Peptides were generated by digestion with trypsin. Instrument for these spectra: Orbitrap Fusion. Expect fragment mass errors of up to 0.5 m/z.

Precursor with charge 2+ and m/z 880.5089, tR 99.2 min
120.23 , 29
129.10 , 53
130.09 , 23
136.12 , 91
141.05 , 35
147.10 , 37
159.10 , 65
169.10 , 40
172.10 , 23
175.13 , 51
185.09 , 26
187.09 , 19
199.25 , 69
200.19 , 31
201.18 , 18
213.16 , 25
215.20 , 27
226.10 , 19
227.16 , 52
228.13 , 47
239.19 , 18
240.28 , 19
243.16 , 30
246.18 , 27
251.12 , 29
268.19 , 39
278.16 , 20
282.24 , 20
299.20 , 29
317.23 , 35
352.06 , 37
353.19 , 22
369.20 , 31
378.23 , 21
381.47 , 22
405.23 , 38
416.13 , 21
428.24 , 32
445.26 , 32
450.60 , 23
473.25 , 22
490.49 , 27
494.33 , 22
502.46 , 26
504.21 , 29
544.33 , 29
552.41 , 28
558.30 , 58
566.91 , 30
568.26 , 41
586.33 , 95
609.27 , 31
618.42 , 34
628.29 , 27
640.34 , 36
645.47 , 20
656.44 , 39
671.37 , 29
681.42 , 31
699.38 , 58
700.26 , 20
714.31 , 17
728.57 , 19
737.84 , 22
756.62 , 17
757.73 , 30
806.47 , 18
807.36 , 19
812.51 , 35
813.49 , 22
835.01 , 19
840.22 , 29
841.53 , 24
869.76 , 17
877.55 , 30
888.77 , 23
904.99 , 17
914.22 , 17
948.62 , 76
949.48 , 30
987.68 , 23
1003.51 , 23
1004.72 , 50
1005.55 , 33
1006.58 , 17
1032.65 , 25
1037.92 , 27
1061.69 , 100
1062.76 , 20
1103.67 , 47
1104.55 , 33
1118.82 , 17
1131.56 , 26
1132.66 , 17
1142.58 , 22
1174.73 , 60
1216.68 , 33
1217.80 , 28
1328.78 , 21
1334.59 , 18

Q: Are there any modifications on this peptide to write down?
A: No, there is none to report.

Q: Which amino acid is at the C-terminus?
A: Lysine, written K.

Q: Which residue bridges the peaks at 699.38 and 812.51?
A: The interval measures 113.13 and matches leucine or isoleucine (L/I), residue mass 113.08.

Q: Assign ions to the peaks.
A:
- Imm-F, 120.23
- y1-18, 129.10
- Imm-Y, 136.12
- y1, 147.10
- b2, 201.18
- y2, 246.18
- y3-18, 299.20
- y3, 317.23
- y4, 445.26
- y5, 544.33
- a5, 558.30
- b5-18, 568.26
- b5, 586.33
- y12^2+, 656.44
- a6, 671.37
- b6-18, 681.42
- b6, 699.38
- b6 13C, 700.26
- y7, 728.57
- b7, 812.51
- b7 13C, 813.49
- a8, 841.53
- y9, 948.62
- y9 13C, 949.48
- b9, 1032.65
- y10, 1061.69
- y10 13C, 1062.76
- b10, 1103.67
- b10 13C, 1104.55
- y11, 1174.73
- b11, 1216.68
- b11 13C, 1217.80

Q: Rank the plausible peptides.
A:
1. ISFTHLLGYAIVQAVK (confidence 0.99)

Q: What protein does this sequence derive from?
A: Multifunctional 2-oxoglutarate metabolism enzyme (kgd, A0R2B1), residues 155 to 170.

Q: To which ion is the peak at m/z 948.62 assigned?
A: The annotation at m/z 948.62 is y9, which stands for the last 9 residues (GYAIVQAVK), charge 1+.

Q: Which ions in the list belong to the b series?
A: b2, b5, b6, b7, b9, b10 and b11.

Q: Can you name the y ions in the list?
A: y1, y2, y3, y4, y5, y7, y9, y10, y11 and y12.